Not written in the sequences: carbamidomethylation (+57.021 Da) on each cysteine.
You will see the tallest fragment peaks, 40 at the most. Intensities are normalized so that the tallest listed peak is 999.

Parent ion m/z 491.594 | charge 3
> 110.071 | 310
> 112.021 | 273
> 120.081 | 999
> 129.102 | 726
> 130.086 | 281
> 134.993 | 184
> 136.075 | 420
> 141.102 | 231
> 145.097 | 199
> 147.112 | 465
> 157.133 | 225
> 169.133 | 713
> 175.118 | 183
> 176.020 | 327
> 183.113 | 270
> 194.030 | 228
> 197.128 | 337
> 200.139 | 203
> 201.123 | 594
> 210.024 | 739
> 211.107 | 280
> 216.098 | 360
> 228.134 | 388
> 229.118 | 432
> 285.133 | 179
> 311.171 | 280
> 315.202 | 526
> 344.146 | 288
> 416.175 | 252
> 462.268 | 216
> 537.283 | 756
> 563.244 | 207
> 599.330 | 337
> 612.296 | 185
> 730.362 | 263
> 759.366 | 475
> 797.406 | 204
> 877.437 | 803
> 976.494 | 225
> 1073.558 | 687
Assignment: LNTAPVFMHFPAK - confident, 99%
PTMs: none
Formula: C70H105N17O16S
Calculated monoisotopic mass: 1471.7646 Da
Share of listed intensity explained: 72%
Cleavages seen: 9 of 12
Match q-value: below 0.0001
Species: Drosophila melanogaster
Residues the ladder does not order: L1-N2, T3-A4, P11-A12
Matched peaks:
y1	147.112
y3	315.202
y4	462.268
y5	599.330
y6	730.362
y7	877.437
y8	976.494
y9	1073.558
y9(2+)	537.283
b2	228.134
y1-18	129.102
y1-17	130.086
y2-17	201.123
b2-17	211.107
b3-18	311.171
a2	200.139
int. PV-28	169.133
int. PV	197.128
int. NT	216.098
int. HF	285.133
int. FMH	416.175
int. FMHF	563.244
int. PVFMH	612.296
int. PVFMHF	759.366
imm H	110.071
imm F	120.081

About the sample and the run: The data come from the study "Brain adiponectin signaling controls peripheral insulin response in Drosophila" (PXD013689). The sample was sourced from Drosophila melanogaster. Sample conditions: material: whole larvae lysate; extract: anti-Myc immunoprecipitation. The digestion used trypsin. Instrument of acquisition: Q Exactive.